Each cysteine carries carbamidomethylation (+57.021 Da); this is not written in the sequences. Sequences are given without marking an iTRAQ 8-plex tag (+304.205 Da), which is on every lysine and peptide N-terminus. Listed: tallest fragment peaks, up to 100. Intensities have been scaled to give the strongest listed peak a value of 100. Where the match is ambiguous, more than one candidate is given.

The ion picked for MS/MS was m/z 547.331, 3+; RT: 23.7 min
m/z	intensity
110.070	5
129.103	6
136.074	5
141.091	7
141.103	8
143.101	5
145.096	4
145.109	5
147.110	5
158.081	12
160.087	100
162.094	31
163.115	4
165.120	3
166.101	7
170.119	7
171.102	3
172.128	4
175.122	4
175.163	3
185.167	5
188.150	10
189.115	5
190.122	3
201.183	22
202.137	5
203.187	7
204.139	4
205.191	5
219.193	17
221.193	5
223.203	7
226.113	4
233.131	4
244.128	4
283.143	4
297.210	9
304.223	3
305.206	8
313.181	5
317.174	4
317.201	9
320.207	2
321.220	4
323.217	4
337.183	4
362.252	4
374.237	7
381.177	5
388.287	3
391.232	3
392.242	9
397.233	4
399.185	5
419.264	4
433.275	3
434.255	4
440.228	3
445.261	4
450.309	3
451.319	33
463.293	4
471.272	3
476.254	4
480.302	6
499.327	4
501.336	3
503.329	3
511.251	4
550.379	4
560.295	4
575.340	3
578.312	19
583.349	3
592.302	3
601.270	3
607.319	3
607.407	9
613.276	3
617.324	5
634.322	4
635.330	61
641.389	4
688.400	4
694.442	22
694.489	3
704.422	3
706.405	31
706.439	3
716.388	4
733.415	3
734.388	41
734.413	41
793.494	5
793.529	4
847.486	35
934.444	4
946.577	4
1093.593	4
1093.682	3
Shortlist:
#1 SADGVIVSGVK (prob. 0.99)
Modifications: only the fixed ones | Theoretical neutral mass: 1638.9766 Da | Species: Mus musculus | Stretches of unproven order: A2-D3
Peak assignments:
int(VSG) 244.128
b1 392.242
y1 451.319
y7++ 503.329
y2 550.379
b3-H2O 560.295
b3 578.312
y3 607.407
b4-H2O 617.324
b4 635.330
y4 694.442
a5 706.405
b5-H2O 716.388
b5 734.388
y5 793.494
b6 847.486

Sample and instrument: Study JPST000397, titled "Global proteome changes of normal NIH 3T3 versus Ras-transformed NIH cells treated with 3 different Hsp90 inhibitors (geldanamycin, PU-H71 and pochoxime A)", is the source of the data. The sample comes from Mus musculus. Recorded for this sample: material: cultured fibroblast cells; time: 24 h treatment; medium: DMEM with 10% fetal bovine serum; mixed in run: normal NIH-3T3 and Ras-transformed NIH-3T3 cells treated with vehicle (DMSO), geldanamycin, PU-H71 or pochoxime A. Enzyme: trypsin. The mass spectrometer was TripleTOF 5600.